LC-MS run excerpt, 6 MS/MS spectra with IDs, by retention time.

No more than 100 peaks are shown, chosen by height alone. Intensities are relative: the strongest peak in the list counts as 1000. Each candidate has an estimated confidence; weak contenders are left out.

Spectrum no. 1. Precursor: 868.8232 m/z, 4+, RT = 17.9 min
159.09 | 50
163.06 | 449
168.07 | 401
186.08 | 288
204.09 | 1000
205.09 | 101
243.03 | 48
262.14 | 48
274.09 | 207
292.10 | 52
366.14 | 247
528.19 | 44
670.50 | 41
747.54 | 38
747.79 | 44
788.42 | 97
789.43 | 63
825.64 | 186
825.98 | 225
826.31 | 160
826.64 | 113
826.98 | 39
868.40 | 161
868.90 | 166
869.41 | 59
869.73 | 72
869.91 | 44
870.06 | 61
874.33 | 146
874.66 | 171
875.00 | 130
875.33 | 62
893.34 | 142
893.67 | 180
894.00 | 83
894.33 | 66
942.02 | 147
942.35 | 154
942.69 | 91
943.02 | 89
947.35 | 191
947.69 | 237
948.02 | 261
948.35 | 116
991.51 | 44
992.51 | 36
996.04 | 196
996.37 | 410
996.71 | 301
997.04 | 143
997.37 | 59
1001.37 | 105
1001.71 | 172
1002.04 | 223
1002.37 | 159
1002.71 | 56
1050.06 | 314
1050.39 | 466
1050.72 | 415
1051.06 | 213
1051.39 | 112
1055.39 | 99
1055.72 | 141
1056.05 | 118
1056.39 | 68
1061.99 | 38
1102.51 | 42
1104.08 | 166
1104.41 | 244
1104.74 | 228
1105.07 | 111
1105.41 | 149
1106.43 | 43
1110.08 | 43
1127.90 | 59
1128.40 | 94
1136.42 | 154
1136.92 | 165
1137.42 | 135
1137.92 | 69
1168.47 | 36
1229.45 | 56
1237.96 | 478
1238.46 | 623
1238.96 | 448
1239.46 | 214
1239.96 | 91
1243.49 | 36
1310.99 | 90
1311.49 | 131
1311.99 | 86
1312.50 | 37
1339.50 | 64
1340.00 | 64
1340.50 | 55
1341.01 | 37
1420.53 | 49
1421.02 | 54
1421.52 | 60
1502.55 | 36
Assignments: immonium W (159.09) | ox HexNAc-2H2O (168.07) | ox HexNAc-H2O (186.08) | ox HexNAc (204.09) | ox HexNAc isotope (205.09) | y2 (262.14) | ox HexHexNAc (366.14) | ox Hex2HexNAc (528.19) | Y1+++ (825.64) | Y1+++ isotope (825.98) | Y1+++ 2nd isotope (826.31) | Y1+++ 3rd isotope (826.64) | Y1+Fuc+++ (874.33) | Y1+Fuc+++ isotope (874.66) | Y1+Fuc+++ 2nd isotope (875.00) | Y1+Fuc+++ 3rd isotope (875.33) | Y2+++ (893.34) | Y2+++ isotope (893.67) | Y2+++ 2nd isotope (894.00) | Y2+++ 3rd isotope (894.33) | Y2+Fuc+++ (942.02) | Y2+Fuc+++ isotope (942.35) | Y2+Fuc+++ 2nd isotope (942.69) | Y2+Fuc+++ 3rd isotope (943.02) | Y3+++ (947.35) | Y3+++ isotope (947.69) | Y3+++ 2nd isotope (948.02) | Y3+++ 3rd isotope (948.35) | Y4+++ (1001.37) | Y4+++ isotope (1001.71) | Y4+++ 2nd isotope (1002.04) | Y4+++ 3rd isotope (1002.37) | Y5+++ (1055.39) | Y5+++ isotope (1055.72) | Y5+++ 2nd isotope (1056.05) | Y5+++ 3rd isotope (1056.39) | Y0++ (1136.42) | Y0++ isotope (1136.92) | Y0++ 2nd isotope (1137.42) | Y0++ 3rd isotope (1137.92) | Y1++ (1237.96) | Y1++ isotope (1238.46) | Y1++ 2nd isotope (1238.96) | Y1++ 3rd isotope (1239.46) | Y1+Fuc++ (1310.99) | Y1+Fuc++ isotope (1311.49) | Y1+Fuc++ 2nd isotope (1311.99) | Y1+Fuc++ 3rd isotope (1312.50) | Y2++ (1339.50) | Y2++ isotope (1340.00) | Y2++ 2nd isotope (1340.50) | Y2++ 3rd isotope (1341.01) | Y3++ (1420.53)
Possible sequences:
#1 WGQNC(cam)SC(cam)HHGGYYNC(cam)EDK, glycosylated (about 1200 Da of glycan, composition uncertain) | 90%

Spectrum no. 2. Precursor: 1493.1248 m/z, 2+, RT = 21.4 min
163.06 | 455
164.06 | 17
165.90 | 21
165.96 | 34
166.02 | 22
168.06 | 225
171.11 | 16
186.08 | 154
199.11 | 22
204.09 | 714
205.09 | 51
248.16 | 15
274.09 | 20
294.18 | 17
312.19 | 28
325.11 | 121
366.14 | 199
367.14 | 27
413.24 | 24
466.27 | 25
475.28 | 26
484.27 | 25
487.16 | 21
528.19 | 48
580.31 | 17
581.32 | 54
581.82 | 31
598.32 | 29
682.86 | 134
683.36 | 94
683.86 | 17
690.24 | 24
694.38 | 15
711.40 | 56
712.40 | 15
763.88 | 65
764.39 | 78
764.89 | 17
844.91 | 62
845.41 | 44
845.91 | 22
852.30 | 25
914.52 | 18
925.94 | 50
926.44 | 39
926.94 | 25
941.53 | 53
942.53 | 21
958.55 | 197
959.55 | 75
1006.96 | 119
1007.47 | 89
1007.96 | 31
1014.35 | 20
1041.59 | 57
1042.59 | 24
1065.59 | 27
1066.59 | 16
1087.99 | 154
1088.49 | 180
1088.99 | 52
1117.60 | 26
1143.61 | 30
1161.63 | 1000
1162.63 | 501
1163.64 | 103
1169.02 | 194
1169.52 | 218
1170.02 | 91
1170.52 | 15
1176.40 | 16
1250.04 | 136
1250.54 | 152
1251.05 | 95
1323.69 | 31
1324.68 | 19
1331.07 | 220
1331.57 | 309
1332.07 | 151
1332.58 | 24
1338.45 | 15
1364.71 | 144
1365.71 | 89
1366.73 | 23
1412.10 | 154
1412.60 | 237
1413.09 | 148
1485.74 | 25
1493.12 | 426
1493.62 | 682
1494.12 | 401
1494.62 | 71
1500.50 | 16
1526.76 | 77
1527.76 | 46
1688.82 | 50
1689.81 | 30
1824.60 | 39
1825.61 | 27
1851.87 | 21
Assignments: ox HexNAc-2H2O (168.06) | a2 (171.11) | ox HexNAc-H2O (186.08) | b2 (199.11) | ox HexNAc (204.09) | ox HexNAc isotope (205.09) | y2 (248.16) | b3-H2O (294.18) | b3 (312.19) | ox HexHexNAc (366.14) | ox HexHexNAc isotope (367.14) | b4 (413.24) | b5-H2O (466.27) | y4 (475.28) | b5 (484.27) | ox Hex2HexNAc (528.19) | b6-H2O (580.31) | Y1++ (581.32) | Y1++ isotope (581.82) | b6 (598.32) | Y2++ (682.86) | Y2++ isotope (683.36) | Y2++ 2nd isotope (683.86) | b7-NH3 (694.38) | b7 (711.40) | b7 isotope (712.40) | Y3++ (763.88) | Y3++ isotope (764.39) | Y3++ 2nd isotope (764.89) | Y4++ (844.91) | Y4++ isotope (845.41) | Y4++ 2nd isotope (845.91) | Y5++ (925.94) | Y5++ isotope (926.44) | Y5++ 2nd isotope (926.94) | Y0 (958.55) | Y0 isotope (959.55) | Y1 (1161.63) | Y1 isotope (1162.63) | Y1 2nd isotope (1163.64) | Y2 (1364.71) | Y2 isotope (1365.71) | parent++ (1493.12) | parent++ isotope (1493.62) | parent++ 2nd isotope (1494.12) | parent++ 3rd isotope (1494.62) | Y3 (1526.76) | Y3 isotope (1527.76) | Y4 (1688.82) | Y4 isotope (1689.81)
Possible sequences:
#1 TPLTANITK plus an N-glycan near 2027 Da; its composition is open | 90%

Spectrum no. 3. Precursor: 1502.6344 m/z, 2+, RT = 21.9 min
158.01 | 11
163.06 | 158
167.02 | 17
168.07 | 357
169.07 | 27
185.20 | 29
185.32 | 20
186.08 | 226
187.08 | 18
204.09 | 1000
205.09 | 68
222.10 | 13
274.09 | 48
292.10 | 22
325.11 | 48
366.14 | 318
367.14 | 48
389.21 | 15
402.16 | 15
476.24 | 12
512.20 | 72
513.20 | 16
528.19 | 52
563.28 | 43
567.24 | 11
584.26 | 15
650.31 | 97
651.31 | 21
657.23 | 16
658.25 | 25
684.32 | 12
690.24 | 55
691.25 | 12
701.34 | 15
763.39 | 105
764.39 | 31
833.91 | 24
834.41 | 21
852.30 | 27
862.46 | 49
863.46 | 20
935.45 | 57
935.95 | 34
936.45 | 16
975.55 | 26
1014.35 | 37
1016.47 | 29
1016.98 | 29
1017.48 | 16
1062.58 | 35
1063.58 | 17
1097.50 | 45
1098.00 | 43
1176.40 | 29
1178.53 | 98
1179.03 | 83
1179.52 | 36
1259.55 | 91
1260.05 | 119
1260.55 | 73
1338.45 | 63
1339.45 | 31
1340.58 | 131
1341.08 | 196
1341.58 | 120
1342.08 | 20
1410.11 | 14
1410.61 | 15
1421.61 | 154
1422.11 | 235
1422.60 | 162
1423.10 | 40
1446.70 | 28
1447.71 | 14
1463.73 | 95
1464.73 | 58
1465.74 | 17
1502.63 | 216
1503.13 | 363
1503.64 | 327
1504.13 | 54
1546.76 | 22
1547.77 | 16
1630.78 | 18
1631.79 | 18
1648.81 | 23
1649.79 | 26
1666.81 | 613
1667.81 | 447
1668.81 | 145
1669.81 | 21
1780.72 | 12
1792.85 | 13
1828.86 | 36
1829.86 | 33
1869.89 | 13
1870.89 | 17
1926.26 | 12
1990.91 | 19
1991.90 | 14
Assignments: ox HexNAc-2H2O (168.07) | ox HexNAc-2H2O isotope (169.07) | ox HexNAc-H2O (186.08) | ox HexNAc-H2O isotope (187.08) | ox HexNAc (204.09) | ox HexNAc isotope (205.09) | ox HexHexNAc (366.14) | ox HexHexNAc isotope (367.14) | y3 (389.21) | b4 (402.16) | y4 (476.24) | ox Hex2HexNAc (528.19) | y5 (563.28) | b6-H2O (584.26) | y6 (650.31) | y6 isotope (651.31) | b7-NH3 (684.32) | b7 (701.34) | y7 (763.39) | y7 isotope (764.39) | Y1++ (833.91) | Y1++ isotope (834.41) | y8 (862.46) | y8 isotope (863.46) | Y2++ (935.45) | Y2++ isotope (935.95) | Y2++ 2nd isotope (936.45) | y9 (975.55) | Y3++ (1016.47) | Y3++ isotope (1016.98) | Y3++ 2nd isotope (1017.48) | y10 (1062.58) | y10 isotope (1063.58) | Y4++ (1097.50) | Y4++ isotope (1098.00) | Y5++ (1178.53) | Y5++ isotope (1179.03) | Y5++ 2nd isotope (1179.52) | Y0 (1463.73) | Y0 isotope (1464.73) | Y0 2nd isotope (1465.74) | parent++ (1502.63) | parent++ isotope (1503.13) | parent++ 2nd isotope (1503.64) | parent++ 3rd isotope (1504.13) | Y1 (1666.81) | Y1 isotope (1667.81) | Y1 2nd isotope (1668.81) | Y1 3rd isotope (1669.81) | Y2 (1869.89) | Y2 isotope (1870.89)
Possible sequences:
#1 SENASLVLSSSNQK, glycosylated (about 1541 Da of glycan, composition uncertain) | 90%

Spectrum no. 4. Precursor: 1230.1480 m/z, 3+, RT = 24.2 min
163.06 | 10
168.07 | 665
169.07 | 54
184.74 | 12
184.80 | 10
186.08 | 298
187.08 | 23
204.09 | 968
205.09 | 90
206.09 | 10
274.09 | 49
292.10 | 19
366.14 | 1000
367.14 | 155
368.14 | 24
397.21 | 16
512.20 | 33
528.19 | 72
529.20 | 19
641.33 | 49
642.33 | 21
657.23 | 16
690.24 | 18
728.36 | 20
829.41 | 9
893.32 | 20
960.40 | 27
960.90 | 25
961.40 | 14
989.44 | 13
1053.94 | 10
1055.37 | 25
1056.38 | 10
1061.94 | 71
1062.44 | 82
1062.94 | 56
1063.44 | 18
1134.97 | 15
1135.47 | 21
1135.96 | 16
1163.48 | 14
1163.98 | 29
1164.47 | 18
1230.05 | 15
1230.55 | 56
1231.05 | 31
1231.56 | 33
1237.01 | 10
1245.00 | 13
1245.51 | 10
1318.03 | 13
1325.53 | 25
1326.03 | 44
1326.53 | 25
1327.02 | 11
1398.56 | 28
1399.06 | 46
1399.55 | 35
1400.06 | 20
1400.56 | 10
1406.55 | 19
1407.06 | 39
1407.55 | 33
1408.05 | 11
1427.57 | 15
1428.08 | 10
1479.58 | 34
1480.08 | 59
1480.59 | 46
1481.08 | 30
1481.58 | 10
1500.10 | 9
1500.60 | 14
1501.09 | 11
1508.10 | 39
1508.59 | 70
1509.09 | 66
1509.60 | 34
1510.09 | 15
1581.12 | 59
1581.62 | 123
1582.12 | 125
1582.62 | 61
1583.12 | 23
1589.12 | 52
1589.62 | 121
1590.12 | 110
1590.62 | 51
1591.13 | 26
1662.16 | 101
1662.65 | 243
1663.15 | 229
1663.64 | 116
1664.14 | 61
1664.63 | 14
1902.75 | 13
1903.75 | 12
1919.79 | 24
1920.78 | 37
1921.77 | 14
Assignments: ox HexNAc-2H2O (168.07) | ox HexNAc-2H2O isotope (169.07) | ox HexNAc-H2O (186.08) | ox HexNAc-H2O isotope (187.08) | ox HexNAc (204.09) | ox HexNAc isotope (205.09) | ox HexHexNAc (366.14) | ox HexHexNAc isotope (367.14) | ox HexHexNAc 2nd isotope (368.14) | y3 (397.21) | ox HexHexNAcFuc (512.20) | ox Hex2HexNAc (528.19) | ox Hex2HexNAc isotope (529.20) | y5 (641.33) | y5 isotope (642.33) | y6 (728.36) | Y0++ (960.40) | Y0++ isotope (960.90) | Y0++ 2nd isotope (961.40) | y8 (989.44) | Y1++ (1061.94) | Y1++ isotope (1062.44) | Y1++ 2nd isotope (1062.94) | Y1++ 3rd isotope (1063.44) | Y1+Fuc++ (1134.97) | Y1+Fuc++ isotope (1135.47) | Y1+Fuc++ 2nd isotope (1135.96) | Y2++ (1163.48) | Y2++ isotope (1163.98) | Y2++ 2nd isotope (1164.47) | Y4++ (1325.53) | Y4++ isotope (1326.03) | Y4++ 2nd isotope (1326.53) | Y4++ 3rd isotope (1327.02) | Y5++ (1406.55) | Y5++ isotope (1407.06) | Y5++ 2nd isotope (1407.55) | Y5++ 3rd isotope (1408.05) | Y0 (1919.79) | Y0 isotope (1920.78)
Possible sequences:
#1 NPC(cam)TSEQNC(cam)TSPFSYK with an N-glycan of about 1769 Da, composition not settled | 90%

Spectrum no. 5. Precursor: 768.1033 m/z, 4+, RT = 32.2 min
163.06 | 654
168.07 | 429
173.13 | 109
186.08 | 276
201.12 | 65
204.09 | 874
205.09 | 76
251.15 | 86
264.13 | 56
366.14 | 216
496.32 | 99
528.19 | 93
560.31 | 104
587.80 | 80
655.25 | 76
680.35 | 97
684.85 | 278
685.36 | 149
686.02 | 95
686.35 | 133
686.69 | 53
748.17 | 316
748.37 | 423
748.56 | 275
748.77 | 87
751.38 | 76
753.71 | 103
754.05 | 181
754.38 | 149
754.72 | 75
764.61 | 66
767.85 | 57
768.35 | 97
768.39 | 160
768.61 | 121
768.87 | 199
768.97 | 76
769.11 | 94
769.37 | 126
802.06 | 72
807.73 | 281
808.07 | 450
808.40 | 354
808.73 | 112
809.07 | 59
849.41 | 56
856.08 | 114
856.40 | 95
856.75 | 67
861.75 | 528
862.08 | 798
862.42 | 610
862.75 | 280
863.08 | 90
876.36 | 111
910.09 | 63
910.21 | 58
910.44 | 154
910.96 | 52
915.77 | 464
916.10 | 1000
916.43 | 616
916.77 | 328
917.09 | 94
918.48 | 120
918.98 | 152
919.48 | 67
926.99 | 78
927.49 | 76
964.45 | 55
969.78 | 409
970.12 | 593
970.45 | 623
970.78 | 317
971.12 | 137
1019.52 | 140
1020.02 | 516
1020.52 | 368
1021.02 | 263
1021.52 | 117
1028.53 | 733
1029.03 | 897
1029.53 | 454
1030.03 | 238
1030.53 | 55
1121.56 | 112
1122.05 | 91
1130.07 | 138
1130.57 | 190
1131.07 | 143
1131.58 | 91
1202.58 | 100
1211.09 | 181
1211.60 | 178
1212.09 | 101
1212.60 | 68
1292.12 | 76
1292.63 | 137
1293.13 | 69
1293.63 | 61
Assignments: ox HexNAc-2H2O (168.07) | ox HexNAc-H2O (186.08) | ox HexNAc (204.09) | ox HexNAc isotope (205.09) | a2 (264.13) | ox HexHexNAc (366.14) | y4 (496.32) | ox Hex2HexNAc (528.19) | b5-NH3 (655.25) | Y1+++ (686.02) | Y1+++ isotope (686.35) | Y1+++ 2nd isotope (686.69) | Y2+++ (753.71) | Y2+++ isotope (754.05) | Y2+++ 2nd isotope (754.38) | Y2+++ 3rd isotope (754.72) | Y3+++ (807.73) | Y3+++ isotope (808.07) | Y3+++ 2nd isotope (808.40) | Y3+++ 3rd isotope (808.73) | Y4+++ (861.75) | Y4+++ isotope (862.08) | Y4+++ 2nd isotope (862.42) | Y4+++ 3rd isotope (862.75) | Y5+++ (915.77) | Y5+++ isotope (916.10) | Y5+++ 2nd isotope (916.43) | Y5+++ 3rd isotope (916.77) | Y0++ (926.99) | Y0++ isotope (927.49) | Y1++ (1028.53) | Y1++ isotope (1029.03) | Y1++ 2nd isotope (1029.53) | Y1++ 3rd isotope (1030.03) | Y2++ (1130.07) | Y2++ isotope (1130.57) | Y2++ 2nd isotope (1131.07) | Y2++ 3rd isotope (1131.58) | Y3++ (1211.09) | Y3++ isotope (1211.60) | Y3++ 2nd isotope (1212.09) | Y3++ 3rd isotope (1212.60) | Y4++ (1292.12) | Y4++ isotope (1292.63) | Y4++ 2nd isotope (1293.13) | Y4++ 3rd isotope (1293.63)
Possible sequences:
#1 QYQDHMIN(HexNAc2Hex5)LTIHLVK | 90%

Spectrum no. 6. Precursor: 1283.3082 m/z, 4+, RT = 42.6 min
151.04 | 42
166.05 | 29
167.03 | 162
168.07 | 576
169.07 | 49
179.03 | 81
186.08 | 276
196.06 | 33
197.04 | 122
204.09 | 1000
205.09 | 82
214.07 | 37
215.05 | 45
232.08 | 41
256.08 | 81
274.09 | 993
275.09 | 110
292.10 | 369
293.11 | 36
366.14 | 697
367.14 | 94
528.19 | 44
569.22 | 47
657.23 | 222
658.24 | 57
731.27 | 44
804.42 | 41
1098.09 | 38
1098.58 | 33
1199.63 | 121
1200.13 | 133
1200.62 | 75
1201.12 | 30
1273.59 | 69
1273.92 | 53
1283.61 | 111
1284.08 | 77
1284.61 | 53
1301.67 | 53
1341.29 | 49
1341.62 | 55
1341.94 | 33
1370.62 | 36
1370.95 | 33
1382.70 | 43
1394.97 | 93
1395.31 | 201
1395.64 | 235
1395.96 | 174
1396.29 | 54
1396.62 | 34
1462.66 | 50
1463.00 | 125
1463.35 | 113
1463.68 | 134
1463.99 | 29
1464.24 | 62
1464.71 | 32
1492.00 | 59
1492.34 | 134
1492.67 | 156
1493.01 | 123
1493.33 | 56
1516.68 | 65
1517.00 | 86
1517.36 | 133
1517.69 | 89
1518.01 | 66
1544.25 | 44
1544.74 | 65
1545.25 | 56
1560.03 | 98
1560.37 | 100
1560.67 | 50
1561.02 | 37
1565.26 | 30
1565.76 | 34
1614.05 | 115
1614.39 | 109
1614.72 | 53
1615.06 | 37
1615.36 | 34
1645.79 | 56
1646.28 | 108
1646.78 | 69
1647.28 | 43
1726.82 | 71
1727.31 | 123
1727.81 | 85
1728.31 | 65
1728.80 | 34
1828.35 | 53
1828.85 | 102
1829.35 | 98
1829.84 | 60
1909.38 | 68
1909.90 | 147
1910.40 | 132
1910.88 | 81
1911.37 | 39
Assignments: ox HexNAc-2H2O (168.07) | ox HexNAc-2H2O isotope (169.07) | ox HexNAc-H2O (186.08) | ox HexNAc (204.09) | ox HexNAc isotope (205.09) | ox NeuAc-H2O (274.09) | ox NeuAc-H2O isotope (275.09) | ox NeuAc (292.10) | ox NeuAc isotope (293.11) | ox HexHexNAc (366.14) | ox HexHexNAc isotope (367.14) | ox Hex2HexNAc (528.19) | ox HexHexNAcNeuAc (657.23) | ox HexHexNAcNeuAc isotope (658.24) | y6 (804.42) | Y0++ (1098.09) | Y0++ isotope (1098.58) | Y1++ (1199.63) | Y1++ isotope (1200.13) | Y1++ 2nd isotope (1200.62) | Y1++ 3rd isotope (1201.12) | Y5++ (1544.25) | Y5++ isotope (1544.74) | Y5++ 2nd isotope (1545.25)
Possible sequences:
#1 LGSFEGLVN(HexNAc6Hex7NeuAc2)LTFIHLQHNR | 90%

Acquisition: The proteins had been digested by trypsin. Fragmentation | HCD.